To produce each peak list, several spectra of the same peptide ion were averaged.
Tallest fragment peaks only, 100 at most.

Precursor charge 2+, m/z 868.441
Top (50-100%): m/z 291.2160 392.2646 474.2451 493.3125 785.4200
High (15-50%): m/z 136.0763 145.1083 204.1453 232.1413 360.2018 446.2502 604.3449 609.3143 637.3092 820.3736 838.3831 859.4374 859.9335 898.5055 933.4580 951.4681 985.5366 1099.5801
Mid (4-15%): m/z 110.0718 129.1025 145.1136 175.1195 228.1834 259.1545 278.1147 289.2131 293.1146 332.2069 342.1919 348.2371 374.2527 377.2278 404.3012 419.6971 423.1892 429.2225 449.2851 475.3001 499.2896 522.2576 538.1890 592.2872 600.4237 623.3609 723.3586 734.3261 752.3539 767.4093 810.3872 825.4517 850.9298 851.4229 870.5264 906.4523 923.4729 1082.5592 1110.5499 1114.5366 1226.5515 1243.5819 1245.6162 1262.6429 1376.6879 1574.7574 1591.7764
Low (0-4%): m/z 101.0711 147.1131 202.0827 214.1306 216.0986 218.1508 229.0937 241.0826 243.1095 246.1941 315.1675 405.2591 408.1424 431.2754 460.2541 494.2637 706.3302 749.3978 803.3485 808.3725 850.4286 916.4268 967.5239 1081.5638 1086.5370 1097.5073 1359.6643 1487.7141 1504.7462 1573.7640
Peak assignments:
y(1) 291.2160
y(2) 392.2646
y(3) 493.3125
y(5) 785.4200
y(6) 898.5055
y(7) 985.5366
y(8) 1099.5801
y(9) 1262.6429
y(10) 1376.6879
y(11) 1504.7462
b(1) 232.1413
b(2) 360.2018
b(3) 474.2451
b(4) 637.3092
b(6) 838.3831
b(7) 951.4681
b(8) 1114.5366
b(9) 1243.5819
y(2)-H2O 374.2527
y(3)-H2O 475.3001
y(4)-H2O 604.3449
y(5)-H2O 767.4093
y(7)-H2O 967.5239
y(8)-H2O 1081.5638
y(8)-NH3 1082.5592
y(9)-NH3 1245.6162
y(10)-NH3 1359.6643
y(11)-NH3 1487.7141
b(2)-H2O 342.1919
b(5)-NH3 734.3261
b(6)-H2O 820.3736
b(7)-H2O 933.4580
b(8)-NH3 1097.5073
b(9)-NH3 1226.5515
a(1) 204.1453
a(2) 332.2069
a(3) 446.2502
a(4) 609.3143
a(6) 810.3872
a(7) 923.4729
a(8) 1086.5370
precursor-H2O^2 859.4374
precursor-NH3^2 859.9335
internal NS 202.0827
internal QN 243.1095
internal NY 278.1147
internal YE 293.1146
internal NSL 315.1675
Q immonium 101.0711
Y immonium 136.0763
intact tag 145.1083
Interpretation: (itraq4)-SQNYNSLYETTK(itraq4)
Conf.: near certain
Modified residues: an iTRAQ 4-plex tag on the N-terminus and an iTRAQ 4-plex tag on K12; Cleavages seen: 11 of 11; Stretches of unproven order: none

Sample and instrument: The sample was sourced from Plasmodium falciparum. Method used for fragmentation: HCD.